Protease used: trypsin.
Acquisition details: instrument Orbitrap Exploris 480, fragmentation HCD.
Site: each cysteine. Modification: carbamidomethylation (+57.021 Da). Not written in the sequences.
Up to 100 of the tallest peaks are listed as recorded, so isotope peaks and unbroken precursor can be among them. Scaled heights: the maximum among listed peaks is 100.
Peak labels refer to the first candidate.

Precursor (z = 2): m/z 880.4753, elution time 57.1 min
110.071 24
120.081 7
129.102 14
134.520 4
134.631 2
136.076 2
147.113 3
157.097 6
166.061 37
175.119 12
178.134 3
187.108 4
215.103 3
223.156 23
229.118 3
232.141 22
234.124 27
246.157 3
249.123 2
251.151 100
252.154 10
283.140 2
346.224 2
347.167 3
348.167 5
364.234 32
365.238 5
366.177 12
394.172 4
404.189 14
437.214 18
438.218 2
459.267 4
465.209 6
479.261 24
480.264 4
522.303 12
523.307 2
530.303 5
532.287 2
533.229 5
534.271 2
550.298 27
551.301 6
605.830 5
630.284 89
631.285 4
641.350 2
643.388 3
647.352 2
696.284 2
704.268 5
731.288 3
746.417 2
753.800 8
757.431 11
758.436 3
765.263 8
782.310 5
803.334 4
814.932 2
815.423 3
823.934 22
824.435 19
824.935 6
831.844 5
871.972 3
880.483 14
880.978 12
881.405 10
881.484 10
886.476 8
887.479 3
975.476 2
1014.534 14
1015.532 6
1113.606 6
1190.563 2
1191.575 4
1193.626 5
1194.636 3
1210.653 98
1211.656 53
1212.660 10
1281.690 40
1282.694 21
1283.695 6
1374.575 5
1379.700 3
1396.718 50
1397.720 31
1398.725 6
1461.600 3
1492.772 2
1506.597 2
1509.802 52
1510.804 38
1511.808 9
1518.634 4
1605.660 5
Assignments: 175.119 y_1 +R | 246.157 y_2 +A | 459.267 y_4 +NV | 530.303 y_5 +A | 643.388 y_6 +L | 757.431 y_7 +N | 886.476 y_8 +E | 1014.534 y_9 +Q | 1113.606 y_10 +V | 1210.653 y_11 +P | 605.830 y_11++ | 1281.690 y_12 +A | 641.350 y_12++ | 1396.718 y_13 +D | 1509.802 y_14 +L | 823.934 y_15++ +H | 251.151 b_2 +IH | 364.234 b_3 +L | 479.261 b_4 +D | 550.298 b_5 +A | 647.352 b_6 +P | 746.417 b_7 +V | 1193.626 y_11-NH3 | 1379.700 y_13-NH3 | 1492.772 y_14-NH3 | 814.932 y_15-H2O++ | 815.423 y_15-NH3++ | 346.224 b_3-H2O | 532.287 b_5-H2O | 223.156 a_2 | 522.303 a_5 | 229.118 LD internal | 366.177 HLD internal | 437.214 HLDA internal | 110.071 imm(H) | 252.154 b_2 isotope | 365.238 b_3 isotope | 438.218 HLDA internal isotope | 480.264 b_4 isotope | 523.307 a_5 isotope | 551.301 b_5 isotope | 758.436 y_7 isotope | 824.435 y_15++ isotope | 824.935 y_15++ 2nd isotope | 887.479 y_8 isotope | 1015.532 y_9 isotope | 1194.636 y_11-NH3 isotope | 1211.656 y_11 isotope | 1212.660 y_11 2nd isotope | 1282.694 y_12 isotope | 1283.695 y_12 2nd isotope | 1397.720 y_13 isotope | 1398.725 y_13 2nd isotope | 1510.804 y_14 isotope | 1511.808 y_14 2nd isotope
Sequence: IHLDAPVQENLANVAR
Posterior probability: 0.99
Molecular formula: C76H126N24O24; Bonds covered: 14 of 15; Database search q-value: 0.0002; Measured neutral mass: 1758.936 Da; Residues the ladder does not order: N13-V14